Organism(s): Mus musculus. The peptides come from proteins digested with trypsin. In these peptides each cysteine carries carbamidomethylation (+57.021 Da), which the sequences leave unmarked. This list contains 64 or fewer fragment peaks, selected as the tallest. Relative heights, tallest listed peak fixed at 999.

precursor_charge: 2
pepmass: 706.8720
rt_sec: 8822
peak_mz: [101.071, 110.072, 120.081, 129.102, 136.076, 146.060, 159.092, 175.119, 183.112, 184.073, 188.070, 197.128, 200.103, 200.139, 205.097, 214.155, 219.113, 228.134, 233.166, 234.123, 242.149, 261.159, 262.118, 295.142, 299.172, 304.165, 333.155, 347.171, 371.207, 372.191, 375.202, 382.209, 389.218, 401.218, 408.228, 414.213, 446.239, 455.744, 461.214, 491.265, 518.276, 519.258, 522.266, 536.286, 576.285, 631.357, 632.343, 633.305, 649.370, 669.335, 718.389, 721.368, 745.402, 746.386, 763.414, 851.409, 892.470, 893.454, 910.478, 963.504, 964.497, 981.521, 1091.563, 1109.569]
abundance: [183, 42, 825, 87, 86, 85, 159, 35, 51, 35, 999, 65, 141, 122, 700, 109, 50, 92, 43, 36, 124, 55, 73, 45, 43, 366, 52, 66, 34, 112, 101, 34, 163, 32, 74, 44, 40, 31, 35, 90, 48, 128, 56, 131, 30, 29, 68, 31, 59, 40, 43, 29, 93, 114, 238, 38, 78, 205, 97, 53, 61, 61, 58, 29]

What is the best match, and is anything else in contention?
QLFFLNFAQVW
Chance of being right: 0.99

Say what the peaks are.
101.071 a1 | 120.081 immonium F | 159.092 immonium W | 200.103 int. AQ | 200.139 int. LN-CO | 205.097 y1 | 214.155 a2 | 219.113 int. FA | 228.134 int. LN | 233.166 int. LF-CO | 234.123 int. NF-CO | 242.149 b2 | 261.159 int. LF | 262.118 int. NF | 295.142 int. FF | 299.172 int. AQV | 304.165 y2 | 333.155 int. NFA | 347.171 int. FAQ | 371.207 b3-H2O | 372.191 b3-NH3 | 375.202 int. FLN | 389.218 b3 | 408.228 int. LFF | 414.213 y3-H2O | 446.239 int. LNFA | 461.214 int. NFAQ | 518.276 b4-H2O | 519.258 b4-NH3 | 536.286 b4 | 631.357 b5-H2O | 632.343 b5-NH3 | 633.305 y5-NH3 | 649.370 b5 | 745.402 b6-H2O | 746.386 b6-NH3 | 763.414 b6 | 892.470 b7-H2O | 893.454 b7-NH3 | 910.478 b7 | 963.504 b8-H2O | 964.497 b8-NH3 | 981.521 b8 | 1091.563 b9-H2O | 1109.569 b9

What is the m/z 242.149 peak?
What appears at m/z 242.149 is b2, namely the first 2 residues (QL), charge 1+.

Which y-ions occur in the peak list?
y1 and y2.

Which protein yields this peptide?
Neprilysin (Mme, Q61391), residues 684 to 694.

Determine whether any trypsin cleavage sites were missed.
No, none.